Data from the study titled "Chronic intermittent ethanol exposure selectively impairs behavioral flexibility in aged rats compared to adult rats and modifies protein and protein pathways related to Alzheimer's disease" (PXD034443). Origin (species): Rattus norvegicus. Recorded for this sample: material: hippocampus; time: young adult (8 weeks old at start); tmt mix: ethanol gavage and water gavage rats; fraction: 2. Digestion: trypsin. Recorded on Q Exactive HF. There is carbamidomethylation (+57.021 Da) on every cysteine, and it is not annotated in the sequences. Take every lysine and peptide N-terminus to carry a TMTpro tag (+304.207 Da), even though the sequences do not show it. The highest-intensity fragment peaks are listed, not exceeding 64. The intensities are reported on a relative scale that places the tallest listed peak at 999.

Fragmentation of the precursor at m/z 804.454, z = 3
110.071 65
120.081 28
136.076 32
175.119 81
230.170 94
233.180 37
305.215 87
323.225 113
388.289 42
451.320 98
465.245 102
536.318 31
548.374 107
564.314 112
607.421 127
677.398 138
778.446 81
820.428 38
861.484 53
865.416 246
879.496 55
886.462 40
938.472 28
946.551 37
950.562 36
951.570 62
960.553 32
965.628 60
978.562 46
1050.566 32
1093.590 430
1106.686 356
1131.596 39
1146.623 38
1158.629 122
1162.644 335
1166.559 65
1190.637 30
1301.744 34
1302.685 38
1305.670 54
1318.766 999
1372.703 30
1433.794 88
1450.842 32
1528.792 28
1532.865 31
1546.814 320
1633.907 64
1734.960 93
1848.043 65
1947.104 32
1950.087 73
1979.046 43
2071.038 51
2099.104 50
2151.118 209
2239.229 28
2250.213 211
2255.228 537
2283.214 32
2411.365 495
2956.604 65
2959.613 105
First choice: CVLTTVDPDTGIIDRK
Reliability: 99%
Modified residues: only the fixed ones
Elemental formula: C92[13C]14H181N23[15N]4O33S
Matched intensity: 49%
Bonds covered: 11 of 15
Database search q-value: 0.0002
Stretches of unproven order: T10-D14
Assignments: 305.215 (whole tag); 451.320 (y1); 465.245 (b1); 536.318 (a2); 564.314 (b2); 607.421 (y2); 677.398 (b3); 778.446 (b4); 861.484 (b5-H2O); 879.496 (b5); 950.562 (a6); 960.553 (b6-H2O); 978.562 (b6); 1093.590 (b7); 1106.686 (y7); 1162.644 (a8); 1190.637 (b8); 1301.744 (y9-NH3); 1305.670 (b9); 1318.766 (y9); 1433.794 (y10); 1532.865 (y11); 1633.907 (y12); 1734.960 (y13); 1848.043 (y14); 1947.104 (y15)